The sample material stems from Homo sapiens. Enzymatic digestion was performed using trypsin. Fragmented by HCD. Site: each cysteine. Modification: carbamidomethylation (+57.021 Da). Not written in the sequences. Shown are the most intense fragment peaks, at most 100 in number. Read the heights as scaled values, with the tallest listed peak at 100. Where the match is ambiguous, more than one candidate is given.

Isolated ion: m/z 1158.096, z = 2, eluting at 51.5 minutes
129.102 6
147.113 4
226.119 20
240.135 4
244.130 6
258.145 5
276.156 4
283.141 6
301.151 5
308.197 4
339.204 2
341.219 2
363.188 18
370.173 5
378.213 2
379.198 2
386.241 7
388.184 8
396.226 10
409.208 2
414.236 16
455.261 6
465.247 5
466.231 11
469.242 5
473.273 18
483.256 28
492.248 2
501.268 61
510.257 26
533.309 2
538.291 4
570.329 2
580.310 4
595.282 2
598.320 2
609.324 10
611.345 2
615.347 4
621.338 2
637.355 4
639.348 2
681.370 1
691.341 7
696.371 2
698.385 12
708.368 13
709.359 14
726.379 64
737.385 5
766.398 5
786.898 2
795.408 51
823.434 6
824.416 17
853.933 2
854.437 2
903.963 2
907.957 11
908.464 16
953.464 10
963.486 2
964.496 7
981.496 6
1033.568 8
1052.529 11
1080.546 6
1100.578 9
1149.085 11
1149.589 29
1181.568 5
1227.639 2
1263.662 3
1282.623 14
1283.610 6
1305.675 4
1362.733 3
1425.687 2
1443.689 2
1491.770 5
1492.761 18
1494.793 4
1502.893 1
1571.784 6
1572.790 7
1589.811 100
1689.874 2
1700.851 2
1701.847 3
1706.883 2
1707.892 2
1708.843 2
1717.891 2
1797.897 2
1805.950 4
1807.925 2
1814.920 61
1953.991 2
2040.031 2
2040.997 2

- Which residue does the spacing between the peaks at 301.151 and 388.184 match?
  The interval measures 87.033 and matches serine (S), residue mass 87.032.

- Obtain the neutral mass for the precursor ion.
  Subtract 1.00728 from the m/z and multiply the result by 2: 2314.177 Da.

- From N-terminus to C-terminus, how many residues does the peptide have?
  Peptide length = 21 residues.

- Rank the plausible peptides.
  DKGSLPQPPITEVESQVFSEK
How sure: 0.99
Alternatives: none in contention

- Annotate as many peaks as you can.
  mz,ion
129.102,y1-18
147.113,y1
226.119,b2-18
244.130,b2
258.145,y2-18
276.156,y2
283.141,b3-18
301.151,b3
308.197,int PPI
339.204,int LPQ
363.188,y3
370.173,b4-18
386.241,int KGSL
388.184,b4
473.273,a5
483.256,b5-18
492.248,y4-18
501.268,b5
510.257,y4
533.309,int PQPPI
538.291,int PPITE
570.329,a6
580.310,b6-18
598.320,b6
609.324,y5
637.355,int PPITEV
698.385,a7
708.368,b7-18
709.359,b7-17
726.379,b7
737.385,y6
786.898,y14-17^2
795.408,y14^2
823.434,b8
824.416,y7
853.933,b16^2
854.437,b16^2+i
907.957,y16^2
908.464,y16^2+i
953.464,y8
1033.568,b10
1052.529,y9
1100.578,y20^2
1149.085,parent-18^2
1149.589,parent-17^2
1181.568,y10
1263.662,b12
1282.623,y11
1362.733,b13
1491.770,b14
1492.761,y13
1571.784,y14-18
1572.790,y14-17
1589.811,y14
1700.851,y15-17
1701.847,y15-17+i
1797.897,y16-17
1814.920,y16
2040.031,b19